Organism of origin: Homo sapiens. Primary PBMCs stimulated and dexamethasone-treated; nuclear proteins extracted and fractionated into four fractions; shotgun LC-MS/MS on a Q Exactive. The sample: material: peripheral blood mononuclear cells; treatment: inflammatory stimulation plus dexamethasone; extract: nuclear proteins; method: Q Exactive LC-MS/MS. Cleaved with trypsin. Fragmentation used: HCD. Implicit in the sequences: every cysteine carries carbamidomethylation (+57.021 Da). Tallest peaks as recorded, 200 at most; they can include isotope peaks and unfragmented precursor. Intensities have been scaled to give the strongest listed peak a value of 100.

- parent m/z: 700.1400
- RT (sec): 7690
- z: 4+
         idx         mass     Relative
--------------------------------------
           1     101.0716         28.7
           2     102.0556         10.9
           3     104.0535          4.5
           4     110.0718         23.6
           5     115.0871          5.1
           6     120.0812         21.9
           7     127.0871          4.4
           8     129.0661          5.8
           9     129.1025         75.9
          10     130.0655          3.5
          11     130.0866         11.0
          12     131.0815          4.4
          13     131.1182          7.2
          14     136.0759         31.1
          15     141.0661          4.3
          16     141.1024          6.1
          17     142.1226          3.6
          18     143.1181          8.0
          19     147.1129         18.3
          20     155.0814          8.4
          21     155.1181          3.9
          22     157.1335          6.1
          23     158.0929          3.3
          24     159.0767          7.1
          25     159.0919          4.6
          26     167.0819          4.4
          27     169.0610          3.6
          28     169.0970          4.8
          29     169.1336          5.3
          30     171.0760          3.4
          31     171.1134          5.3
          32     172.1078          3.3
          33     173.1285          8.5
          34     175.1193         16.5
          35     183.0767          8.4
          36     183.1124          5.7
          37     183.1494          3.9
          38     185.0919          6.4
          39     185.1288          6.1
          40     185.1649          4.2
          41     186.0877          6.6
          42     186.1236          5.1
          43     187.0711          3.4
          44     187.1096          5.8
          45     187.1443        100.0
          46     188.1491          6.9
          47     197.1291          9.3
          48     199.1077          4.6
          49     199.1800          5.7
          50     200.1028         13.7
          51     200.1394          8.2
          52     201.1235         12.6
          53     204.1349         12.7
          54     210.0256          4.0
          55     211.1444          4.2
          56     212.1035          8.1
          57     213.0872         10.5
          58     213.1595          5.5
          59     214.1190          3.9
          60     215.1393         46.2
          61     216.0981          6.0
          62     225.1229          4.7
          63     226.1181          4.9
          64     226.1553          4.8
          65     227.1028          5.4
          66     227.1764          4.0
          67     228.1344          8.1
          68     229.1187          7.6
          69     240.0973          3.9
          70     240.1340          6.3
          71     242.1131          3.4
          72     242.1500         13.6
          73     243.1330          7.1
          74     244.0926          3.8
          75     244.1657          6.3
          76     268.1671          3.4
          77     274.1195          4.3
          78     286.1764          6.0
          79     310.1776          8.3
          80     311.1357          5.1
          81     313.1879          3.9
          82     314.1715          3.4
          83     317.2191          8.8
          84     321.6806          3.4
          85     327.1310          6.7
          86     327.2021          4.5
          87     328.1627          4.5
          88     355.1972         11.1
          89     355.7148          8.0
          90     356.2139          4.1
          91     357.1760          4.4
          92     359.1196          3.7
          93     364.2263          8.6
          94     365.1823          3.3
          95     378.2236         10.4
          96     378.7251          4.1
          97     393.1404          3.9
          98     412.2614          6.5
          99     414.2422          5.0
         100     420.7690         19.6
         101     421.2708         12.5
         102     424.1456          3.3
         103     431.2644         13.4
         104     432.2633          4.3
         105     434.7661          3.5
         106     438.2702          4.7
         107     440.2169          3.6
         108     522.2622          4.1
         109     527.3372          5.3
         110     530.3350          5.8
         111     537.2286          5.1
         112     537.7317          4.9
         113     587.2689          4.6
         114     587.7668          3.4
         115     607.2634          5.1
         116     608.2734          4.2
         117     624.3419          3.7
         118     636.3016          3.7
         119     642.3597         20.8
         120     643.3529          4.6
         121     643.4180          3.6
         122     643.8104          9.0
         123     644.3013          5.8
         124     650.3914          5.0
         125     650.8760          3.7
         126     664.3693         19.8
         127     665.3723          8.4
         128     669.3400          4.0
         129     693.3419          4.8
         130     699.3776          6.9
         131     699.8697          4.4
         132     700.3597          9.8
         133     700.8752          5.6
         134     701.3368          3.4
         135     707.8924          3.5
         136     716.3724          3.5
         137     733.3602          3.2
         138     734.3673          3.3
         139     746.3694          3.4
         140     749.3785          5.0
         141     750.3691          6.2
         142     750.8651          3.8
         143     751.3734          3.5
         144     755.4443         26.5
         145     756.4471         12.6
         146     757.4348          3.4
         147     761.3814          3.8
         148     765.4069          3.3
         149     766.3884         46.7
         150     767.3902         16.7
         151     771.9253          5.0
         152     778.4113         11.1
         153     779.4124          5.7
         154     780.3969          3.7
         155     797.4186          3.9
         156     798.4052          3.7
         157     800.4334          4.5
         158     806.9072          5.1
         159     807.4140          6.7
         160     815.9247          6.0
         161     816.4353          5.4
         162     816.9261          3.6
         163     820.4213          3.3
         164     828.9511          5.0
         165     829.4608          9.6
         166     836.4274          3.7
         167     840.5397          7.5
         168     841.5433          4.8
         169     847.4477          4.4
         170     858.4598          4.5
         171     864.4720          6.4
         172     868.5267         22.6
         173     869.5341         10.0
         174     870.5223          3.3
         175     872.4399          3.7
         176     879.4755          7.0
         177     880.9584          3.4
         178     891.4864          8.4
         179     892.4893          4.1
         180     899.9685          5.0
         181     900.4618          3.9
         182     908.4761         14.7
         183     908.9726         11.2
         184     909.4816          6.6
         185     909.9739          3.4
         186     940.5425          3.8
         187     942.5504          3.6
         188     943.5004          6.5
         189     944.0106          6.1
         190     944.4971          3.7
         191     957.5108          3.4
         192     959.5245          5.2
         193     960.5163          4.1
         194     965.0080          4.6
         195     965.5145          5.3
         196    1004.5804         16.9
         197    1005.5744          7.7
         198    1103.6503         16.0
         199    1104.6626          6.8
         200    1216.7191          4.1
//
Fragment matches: 147.1129 (y(1) +K), 204.1349 (y(2) +G), 317.2191 (y(3) +L), 431.2644 (y(4) +N), 530.3350 (y(5) +V), 643.4180 (y(6) +L), 650.3914 (y(11)++), 707.8924 (y(12)++ +D), 765.4069 (y(13)++ +D), 815.9247 (y(14)++ +T), 908.4761 (y(16)++ +GQ), 965.0080 (y(17)++ +L), 414.2422 (b(3) +RKE), 527.3372 (b(4) +I), 642.3597 (b(5) +D), 321.6806 (b(5)++), 755.4443 (b(6) +L), 378.2236 (b(6)++), 868.5267 (b(7) +L), 434.7661 (b(7)++), 959.5245 (b(16)++), 129.1025 (y(1)-H2O), 130.0866 (y(1)-NH3), 186.1236 (y(2)-H2O), 187.1096 (y(2)-NH3), 807.4140 (y(14)-NH3++), 899.9685 (y(16)-NH3++), 624.3419 (b(5)-H2O), 327.2021 (internal LVN), 101.0716 (Imm-Q), 102.0556 (Imm-E), 110.0718 (Imm-H), 136.0759 (Imm-Y), 378.7251 (b(6)++ isotope), 432.2633 (y(4) isotope), 756.4471 (b(6) isotope), 869.5341 (b(7) isotope), 908.9726 (y(16)++ isotope), 909.4816 (y(16)++ 2nd isotope), 965.5145 (y(17)++ isotope)
Proposed peptide: RKEIDLLLGQTDDTRYHVLVNLGK picked at isotope +1, probability 0.90
PTMs: none | Theoretical neutral mass: 2795.5294 Da | Cleavages seen: 17 of 23 | From protein: U5 small nuclear ribonucleoprotein 200 kDa helicase (SNRNP200, O75643) | Taxon: Homo sapiens | Measured neutral mass: 2796.531 Da (M+1 peak) | Order not fixed by the main ion series: R1-E3, G9-Q10, T14-Y16, H17-V18